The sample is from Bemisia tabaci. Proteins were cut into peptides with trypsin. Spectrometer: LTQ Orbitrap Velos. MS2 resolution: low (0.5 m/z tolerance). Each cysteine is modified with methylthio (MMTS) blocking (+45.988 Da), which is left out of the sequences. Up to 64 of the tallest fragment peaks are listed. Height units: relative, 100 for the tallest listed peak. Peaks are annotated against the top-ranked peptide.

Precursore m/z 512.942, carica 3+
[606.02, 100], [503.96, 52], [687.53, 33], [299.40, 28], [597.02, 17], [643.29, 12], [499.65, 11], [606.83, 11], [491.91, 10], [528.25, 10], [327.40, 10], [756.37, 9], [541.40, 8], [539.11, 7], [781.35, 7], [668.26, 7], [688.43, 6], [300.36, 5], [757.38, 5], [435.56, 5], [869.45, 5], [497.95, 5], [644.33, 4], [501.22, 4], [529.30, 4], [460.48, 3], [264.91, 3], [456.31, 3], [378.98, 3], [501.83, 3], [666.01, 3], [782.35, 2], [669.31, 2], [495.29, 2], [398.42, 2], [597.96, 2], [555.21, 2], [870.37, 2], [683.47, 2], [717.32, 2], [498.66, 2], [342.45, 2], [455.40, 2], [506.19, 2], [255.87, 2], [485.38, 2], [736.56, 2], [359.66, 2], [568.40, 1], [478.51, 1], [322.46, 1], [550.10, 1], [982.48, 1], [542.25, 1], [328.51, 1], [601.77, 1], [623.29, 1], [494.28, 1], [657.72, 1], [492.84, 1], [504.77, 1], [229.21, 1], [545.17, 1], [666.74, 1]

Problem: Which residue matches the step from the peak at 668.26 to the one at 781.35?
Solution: Observed difference: 113.09. Matching residue: leucine or isoleucine (L/I). Residue mass: 113.08.

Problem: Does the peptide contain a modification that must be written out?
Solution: None to report.

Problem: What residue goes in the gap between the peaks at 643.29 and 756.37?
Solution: With a residue mass of 113.08, leucine or isoleucine (L/I) matches the gap of 113.08.

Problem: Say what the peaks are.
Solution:
y4: 528.25
y5: 643.29
y6: 756.37
y7: 869.45
y8^2: 491.91
y9^2: 541.40
y10^2: 606.02
y11^2: 687.53
b4: 555.21
b5: 668.26
b6: 781.35
y10-18^2: 597.02
y4 iso1: 529.30
y5 iso1: 644.33
b5 iso1: 669.31
y6 iso1: 757.38
b6 iso1: 782.35
y7 iso1: 870.37

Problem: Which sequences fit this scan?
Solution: YYEVILIDPFHK
Reliability: 0.99
Alternatives: -

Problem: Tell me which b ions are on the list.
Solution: b4, b5 and b6.

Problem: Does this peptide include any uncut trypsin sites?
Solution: There are none.

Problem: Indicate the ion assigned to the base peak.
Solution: The ion observed at m/z 606.02 is y10^2. It represents the last 10 residues (EVILIDPFHK), charge 2+.

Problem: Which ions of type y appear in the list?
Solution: y4, y5, y6, y7, y8, y9, y10 and y11.